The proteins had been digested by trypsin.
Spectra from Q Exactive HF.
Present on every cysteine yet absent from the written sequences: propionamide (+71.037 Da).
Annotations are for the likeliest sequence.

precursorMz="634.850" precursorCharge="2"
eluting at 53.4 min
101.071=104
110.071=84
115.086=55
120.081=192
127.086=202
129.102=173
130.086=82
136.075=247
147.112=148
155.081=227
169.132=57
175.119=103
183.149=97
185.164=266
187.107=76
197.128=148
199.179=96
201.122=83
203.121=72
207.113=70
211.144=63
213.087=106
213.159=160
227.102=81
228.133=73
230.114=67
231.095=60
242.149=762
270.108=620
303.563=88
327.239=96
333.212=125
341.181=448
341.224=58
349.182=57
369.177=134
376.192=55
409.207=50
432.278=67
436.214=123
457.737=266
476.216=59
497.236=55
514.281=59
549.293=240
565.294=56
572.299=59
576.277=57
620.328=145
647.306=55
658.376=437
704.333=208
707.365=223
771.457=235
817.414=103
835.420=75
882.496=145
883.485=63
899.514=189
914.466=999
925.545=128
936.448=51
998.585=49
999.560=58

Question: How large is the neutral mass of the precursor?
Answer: By the relation M = (m/z − 1.00728) × 2, M is 1267.685 Da.

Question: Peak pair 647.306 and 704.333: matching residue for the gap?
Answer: Gap: 57.027 | Match: glycine (G) | Residue mass: 57.021

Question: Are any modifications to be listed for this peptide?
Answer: Modifications to report: none.

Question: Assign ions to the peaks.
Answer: 175.119 y1 | 376.192 y4 | 576.277 y6 | 647.306 y7 | 704.333 y8 | 817.414 y9 | 409.207 y9²⁺ | 914.466 y10 | 457.737 y10²⁺ | 514.281 y11²⁺ | 242.149 b3 | 101.071 a2

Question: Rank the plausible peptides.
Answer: GALLPLGAAEGSGR
Probability: 0.98
Apparently also in the isolation window: GPDVQLPEVSVK, charge 2, m/z 634.35; its peaks: 147.112 y1 | 155.081 b2 | 270.108 b3 | 333.212 y3 | 369.177 b4 | 432.278 y4 | 497.236 b5 | 658.376 y6 | 771.457 y7 | 899.514 y8 | 998.585 y9